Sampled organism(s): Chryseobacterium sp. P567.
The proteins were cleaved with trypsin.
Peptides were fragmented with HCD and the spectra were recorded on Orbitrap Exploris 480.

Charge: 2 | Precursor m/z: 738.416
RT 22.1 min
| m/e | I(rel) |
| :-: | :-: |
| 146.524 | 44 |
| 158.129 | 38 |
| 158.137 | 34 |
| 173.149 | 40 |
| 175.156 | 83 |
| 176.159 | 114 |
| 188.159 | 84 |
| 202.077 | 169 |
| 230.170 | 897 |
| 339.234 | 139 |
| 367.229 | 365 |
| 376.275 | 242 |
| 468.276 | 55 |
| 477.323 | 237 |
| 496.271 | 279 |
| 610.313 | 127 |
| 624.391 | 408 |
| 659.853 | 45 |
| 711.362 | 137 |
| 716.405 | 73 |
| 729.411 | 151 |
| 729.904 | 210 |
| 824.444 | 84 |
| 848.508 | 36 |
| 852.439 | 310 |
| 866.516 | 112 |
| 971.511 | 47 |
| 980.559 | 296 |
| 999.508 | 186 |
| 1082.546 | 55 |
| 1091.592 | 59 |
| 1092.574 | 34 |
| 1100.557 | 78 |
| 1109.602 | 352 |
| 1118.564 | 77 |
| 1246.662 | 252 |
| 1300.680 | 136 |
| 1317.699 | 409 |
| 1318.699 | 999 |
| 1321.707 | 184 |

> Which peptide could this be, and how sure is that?
(+229.16)-HENEIFTK(+229.16) 0.99

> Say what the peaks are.
230.170 = whole tag; 339.234 = a1; 367.229 = b1; 376.275 = y1; 468.276 = a2; 477.323 = y2; 496.271 = b2; 610.313 = b3; 624.391 = y3; 729.411 = precursor-18^2+; 729.904 = precursor-17^2+; 824.444 = a5; 848.508 = y5-18; 852.439 = b5; 866.516 = y5; 971.511 = a6; 980.559 = y6; 999.508 = b6; 1082.546 = b7-18; 1091.592 = y7-18; 1092.574 = y7-17; 1100.557 = b7; 1109.602 = y7